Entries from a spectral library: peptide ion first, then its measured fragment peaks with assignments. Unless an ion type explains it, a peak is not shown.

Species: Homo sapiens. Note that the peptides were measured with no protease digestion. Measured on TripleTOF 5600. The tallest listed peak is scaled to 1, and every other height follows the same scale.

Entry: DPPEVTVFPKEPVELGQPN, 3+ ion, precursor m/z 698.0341
133.059 0.088 <y1>
213.091 0.189 <b2>
230.116 1.000 <y2>
310.142 0.083 <b3>
324.156 0.130 <int(PPE)>
326.168 0.229 <int(PEV)>
423.227 0.093 <int(PPEV)>
439.179 0.155 <b4>
510.259 0.143 <a5>
538.244 0.170 <b5>
673.368 0.095 <int(PEVTVF)>
680.366 0.112 <int(PKEPVE)>
720.356 0.119 <b7-H2O>
738.366 0.124 <b7>
853.468 0.121 <y8>
867.432 0.108 <b8-H2O>
885.416 0.148 <b8>
1239.643 0.110 <b11>
1564.792 0.160 <b14>
1861.922 0.127 <y17-H2O>
1862.969 0.365 <b17>
How sure: confident

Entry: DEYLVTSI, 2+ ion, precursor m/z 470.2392
132.100 0.401 <y1>
136.075 0.443 <imm Y>
201.119 0.133 <y2-H2O>
217.081 0.608 <a2>
219.131 0.846 <y2>
245.074 1.000 <b2>
249.157 0.186 <int(YL-CO)>
277.153 0.246 <int(YL)>
302.164 0.067 <y3-H2O>
320.184 0.401 <y3>
380.146 0.051 <a3>
390.120 0.060 <b3-H2O>
408.145 0.705 <b3>
419.251 0.093 <y4>
477.277 0.074 <int(YLVT)>
503.226 0.054 <b4-H2O>
521.226 0.643 <b4>
532.333 0.100 <y5>
620.295 0.329 <b5>
695.399 0.073 <y6>
703.323 0.086 <b6-H2O>
721.340 0.074 <b6>
790.359 0.090 <b7-H2O>
808.387 0.143 <b7>
How sure: confident